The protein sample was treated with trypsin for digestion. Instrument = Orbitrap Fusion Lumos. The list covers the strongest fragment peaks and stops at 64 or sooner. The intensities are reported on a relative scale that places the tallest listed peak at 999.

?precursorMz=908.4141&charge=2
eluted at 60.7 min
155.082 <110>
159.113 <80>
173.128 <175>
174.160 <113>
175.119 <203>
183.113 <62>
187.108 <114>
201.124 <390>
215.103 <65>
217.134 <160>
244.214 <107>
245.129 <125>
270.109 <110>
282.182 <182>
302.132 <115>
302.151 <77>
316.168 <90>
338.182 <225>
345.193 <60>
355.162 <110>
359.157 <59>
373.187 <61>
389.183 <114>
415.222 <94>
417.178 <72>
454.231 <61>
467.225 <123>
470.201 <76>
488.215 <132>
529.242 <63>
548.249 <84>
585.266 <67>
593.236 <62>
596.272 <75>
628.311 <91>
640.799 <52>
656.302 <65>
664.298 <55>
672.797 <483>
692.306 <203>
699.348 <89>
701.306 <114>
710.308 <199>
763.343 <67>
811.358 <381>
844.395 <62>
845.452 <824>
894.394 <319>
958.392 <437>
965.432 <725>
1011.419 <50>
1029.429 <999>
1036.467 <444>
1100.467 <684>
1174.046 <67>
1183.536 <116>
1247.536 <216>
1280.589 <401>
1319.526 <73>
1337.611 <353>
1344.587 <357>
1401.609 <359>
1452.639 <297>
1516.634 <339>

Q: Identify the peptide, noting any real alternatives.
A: LSVDGPFAAM[Oxidation]TNEEYR (very strong, 99%)

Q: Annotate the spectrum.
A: 1029.429 is y8; 965.432 is y8-CH4SO; 1100.467 is y9; 672.797 is y11 2+; 1036.467 is y9-CH4SO; 958.392 is y7; 1280.589 is y11-CH4SO; 201.124 is b2; 811.358 is y6; 1401.609 is y12; 1344.587 is y11; 1337.611 is y12-CH4SO; 1516.634 is y13; 894.394 is y7-CH4SO; 1452.639 is y13-CH4SO; 338.182 is y2; 1247.536 is y10; 175.119 is y1; 692.306 is y5-H2O; 710.308 is y5; 282.182 is b3-H2O; 173.128 is a2; 217.134 is int(PF-CO); 245.129 is int(PF); 467.225 is y3; 1183.536 is y10-CH4SO; 187.108 is int(SV); 701.306 is y12 2+; 155.082 is int(GP); 270.109 is int(DGP); 415.222 is b4; 316.168 is int(PFA); 159.113 is int(SV-CO); 302.151 is int(GPF); 596.272 is y4; 417.178 is int(DGPF); 215.103 is int(VD); 183.113 is b2-H2O; 454.231 is b5-H2O; 373.187 is int(GPFA); 359.157 is int(SVDG); 640.799 is y11-CH4SO 2+; 1011.419 is y8-H2O

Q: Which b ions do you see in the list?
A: b2 and b4.

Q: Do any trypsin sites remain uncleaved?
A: No missed sites.

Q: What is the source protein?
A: Cysteine proteinase 2 (CP2, Q01958), residues 57 to 72.

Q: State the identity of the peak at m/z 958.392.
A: The signal at m/z 958.392 corresponds to y7, namely the last 7 residues (MTNEEYR), charge 1+.